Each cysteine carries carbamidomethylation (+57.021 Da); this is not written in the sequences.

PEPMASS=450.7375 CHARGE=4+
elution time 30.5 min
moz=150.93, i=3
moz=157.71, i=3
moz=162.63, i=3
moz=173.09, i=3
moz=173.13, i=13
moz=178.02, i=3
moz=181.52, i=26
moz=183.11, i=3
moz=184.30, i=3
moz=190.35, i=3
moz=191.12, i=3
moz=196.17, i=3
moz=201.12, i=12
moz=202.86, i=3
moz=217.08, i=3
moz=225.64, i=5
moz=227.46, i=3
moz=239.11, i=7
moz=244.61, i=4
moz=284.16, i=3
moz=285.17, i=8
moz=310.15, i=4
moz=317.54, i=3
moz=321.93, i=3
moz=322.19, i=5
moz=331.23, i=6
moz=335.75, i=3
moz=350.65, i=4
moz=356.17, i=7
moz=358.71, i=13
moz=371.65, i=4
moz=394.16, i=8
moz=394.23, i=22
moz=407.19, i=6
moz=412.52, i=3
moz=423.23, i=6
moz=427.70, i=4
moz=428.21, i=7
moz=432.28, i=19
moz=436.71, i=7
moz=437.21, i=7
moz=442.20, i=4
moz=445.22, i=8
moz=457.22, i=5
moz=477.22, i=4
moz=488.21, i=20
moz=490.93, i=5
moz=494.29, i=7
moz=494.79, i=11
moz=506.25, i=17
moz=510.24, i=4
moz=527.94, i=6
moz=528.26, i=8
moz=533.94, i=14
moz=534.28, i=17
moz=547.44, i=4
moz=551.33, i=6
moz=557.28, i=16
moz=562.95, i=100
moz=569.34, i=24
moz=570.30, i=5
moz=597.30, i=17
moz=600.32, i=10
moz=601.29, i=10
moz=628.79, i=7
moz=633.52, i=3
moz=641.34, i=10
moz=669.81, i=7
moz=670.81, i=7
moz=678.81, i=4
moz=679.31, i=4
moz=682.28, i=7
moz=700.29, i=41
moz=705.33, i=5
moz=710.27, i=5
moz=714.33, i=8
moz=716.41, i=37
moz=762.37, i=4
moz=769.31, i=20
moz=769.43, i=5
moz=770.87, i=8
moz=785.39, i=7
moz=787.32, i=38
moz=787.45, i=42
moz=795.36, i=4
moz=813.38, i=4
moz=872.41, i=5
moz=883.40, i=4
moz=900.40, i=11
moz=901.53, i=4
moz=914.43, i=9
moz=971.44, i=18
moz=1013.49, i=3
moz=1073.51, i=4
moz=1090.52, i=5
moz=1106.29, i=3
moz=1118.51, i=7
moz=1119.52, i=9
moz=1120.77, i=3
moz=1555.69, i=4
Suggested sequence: ISERDPDSLAFHTALK
Certainty: firm
Other candidates: -
Modified residues: none
Chemical formula: C79H126N22O26
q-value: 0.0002
Neutral mass: 1798.921 Da
Residues whose order the peaks leave open: R4-D5, P6-D7, L15-K16
Assignments:
m/z 173.09: int(TA)
m/z 173.13: a2
m/z 183.11: b2-H2O
m/z 201.12: b2
m/z 217.08: int(SE)
m/z 239.11: int(HT)
m/z 285.17: y5++
m/z 310.15: int(HTA)
m/z 331.23: y3
m/z 356.17: int(AFH)
m/z 358.71: y6++
m/z 394.23: y7++
m/z 407.19: b7++
m/z 423.23: int(HTAL)
m/z 432.28: y4
m/z 457.22: int(AFHT)
m/z 488.21: int(SERD)
m/z 490.93: y13+++
m/z 494.29: y9++
m/z 533.94: y14+++
m/z 534.28: y14+++ M+1
m/z 551.33: y5-H2O
m/z 562.95: y15+++
m/z 569.34: y5
m/z 600.32: y11++
m/z 601.29: b5
m/z 716.41: y6
m/z 769.43: y7-H2O
m/z 770.87: b14++
m/z 787.45: y7
m/z 795.36: b7-H2O
m/z 813.38: b7
m/z 872.41: a8
m/z 900.40: b8
m/z 1013.49: b9

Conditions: The sample analysed here came from Chlamydomonas reinhardtii. Experimental condition: strain: CC-4422 (dhc1b-3, mt+); genotype: dhc1b-3 temperature-sensitive dynein-2 heavy chain mutant; material: cilia; treatment: 34 °C for 10 hours, in situ DSSO cross-linking; medium: Tris-acetate-phosphate (TAP); extract: DSSO cross-linked peptides, size exclusion chromatography fraction; fraction: SEC C4. Digested with trypsin. The experiment used Orbitrap Eclipse as its mass spectrometer.